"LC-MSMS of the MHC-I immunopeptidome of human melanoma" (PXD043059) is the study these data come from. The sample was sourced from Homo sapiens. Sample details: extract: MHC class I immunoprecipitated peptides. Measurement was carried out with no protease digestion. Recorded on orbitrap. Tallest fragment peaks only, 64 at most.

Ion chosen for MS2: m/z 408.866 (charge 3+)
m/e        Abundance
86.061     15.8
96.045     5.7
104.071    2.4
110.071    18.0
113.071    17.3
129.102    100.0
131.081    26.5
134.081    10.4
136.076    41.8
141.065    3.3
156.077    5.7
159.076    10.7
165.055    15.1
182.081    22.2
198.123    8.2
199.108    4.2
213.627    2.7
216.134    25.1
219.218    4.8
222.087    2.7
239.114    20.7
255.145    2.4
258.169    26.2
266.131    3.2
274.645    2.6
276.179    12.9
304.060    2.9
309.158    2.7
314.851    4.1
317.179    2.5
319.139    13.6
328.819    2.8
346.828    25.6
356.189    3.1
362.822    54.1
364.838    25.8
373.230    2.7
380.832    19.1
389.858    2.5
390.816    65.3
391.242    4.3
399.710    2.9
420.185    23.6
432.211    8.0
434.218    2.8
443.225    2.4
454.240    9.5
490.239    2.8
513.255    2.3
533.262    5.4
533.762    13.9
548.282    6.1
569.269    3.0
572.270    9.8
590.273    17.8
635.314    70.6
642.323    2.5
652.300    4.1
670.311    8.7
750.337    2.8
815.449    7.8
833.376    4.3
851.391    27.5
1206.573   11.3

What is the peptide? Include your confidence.
1) GTSKTDSKTHY: near certain, 99%

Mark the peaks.
* 110.071 = immonium H
* 131.081 = a2
* 136.076 = immonium Y
* 141.065 = b2-H2O
* 159.076 = b2
* 182.081 = y1
* 266.131 = y4-NH3++
* 274.645 = y4++
* 309.158 = y5-H2O++
* 317.179 = int. TSK
* 319.139 = y2
* 356.189 = b4-H2O
* 389.858 = y10+++
* 420.185 = y3
* 432.211 = int. SKTD
* 454.240 = int. SKTH
* 490.239 = y8++
* 513.255 = b10-H2O++
* 533.762 = y9++
* 548.282 = y4
* 572.270 = b6-H2O
* 590.273 = b6
* 635.314 = y5
* 750.337 = y6
* 833.376 = y7-H2O
* 851.391 = y7